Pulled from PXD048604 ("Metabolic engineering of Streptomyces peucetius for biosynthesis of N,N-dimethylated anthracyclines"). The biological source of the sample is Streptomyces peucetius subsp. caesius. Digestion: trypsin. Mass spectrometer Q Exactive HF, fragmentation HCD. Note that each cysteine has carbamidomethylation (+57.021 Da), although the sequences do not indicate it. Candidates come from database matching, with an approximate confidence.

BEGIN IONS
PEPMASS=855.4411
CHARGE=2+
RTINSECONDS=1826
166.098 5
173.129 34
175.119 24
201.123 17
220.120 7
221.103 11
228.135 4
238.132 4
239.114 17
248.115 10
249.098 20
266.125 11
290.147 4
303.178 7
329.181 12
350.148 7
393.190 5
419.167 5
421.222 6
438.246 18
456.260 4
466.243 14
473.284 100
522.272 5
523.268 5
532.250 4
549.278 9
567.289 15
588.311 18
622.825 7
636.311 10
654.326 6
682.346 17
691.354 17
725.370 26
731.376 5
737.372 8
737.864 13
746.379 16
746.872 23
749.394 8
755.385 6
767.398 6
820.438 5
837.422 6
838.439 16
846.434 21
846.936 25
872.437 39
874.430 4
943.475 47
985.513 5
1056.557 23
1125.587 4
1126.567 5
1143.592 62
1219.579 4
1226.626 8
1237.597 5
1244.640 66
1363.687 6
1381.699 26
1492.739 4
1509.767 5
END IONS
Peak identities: 175.119: y1 +R | 303.178: y2 +Q | 473.284: y4 +GL | 588.311: y5 +D | 725.370: y6 +H | 872.437: y7 +F | 943.475: y8 +A | 1056.557: y9 +L | 1143.592: y10 +S | 1244.640: y11 +T | 622.825: y11 2+ | 1381.699: y12 +H | 691.354: y12 2+ | 1509.767: y13 +Q | 755.385: y13 2+ | 201.123: b2 +TV | 329.181: b3 +Q | 466.243: b4 +H | 567.289: b5 +T | 654.326: b6 +S | 838.439: b8 +LA | 985.513: b9 +F | 1237.597: b11 +HD | 456.260: y4-NH3 | 1125.587: y10-H2O | 1126.567: y10-NH3 | 1226.626: y11-H2O | 1363.687: y12-H2O | 682.346: y12-H2O 2+ | 1492.739: y13-NH3 | 746.379: y13-H2O 2+ | 746.872: y13-NH3 2+ | 549.278: b5-H2O | 636.311: b6-H2O | 749.394: b7-H2O | 820.438: b8-H2O | 1219.579: b11-H2O | 173.129: a2 | 438.246: a4 | 846.434: p-H2O 2+ | 846.936: p-NH3 2+ | 221.103: int. HT-H2O | 228.135: int. VQ | 238.132: int. QH-CO | 239.114: int. HT | 266.125: int. QH
ID: TVQHTSLAFHDGLQR
ID confidence: confident
Could also be: none
Modified residues: none | Error: +1.8 ppm | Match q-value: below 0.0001 | Neutral mass: 1708.868 Da | Stretches of unproven order: T1-V2, G12-L13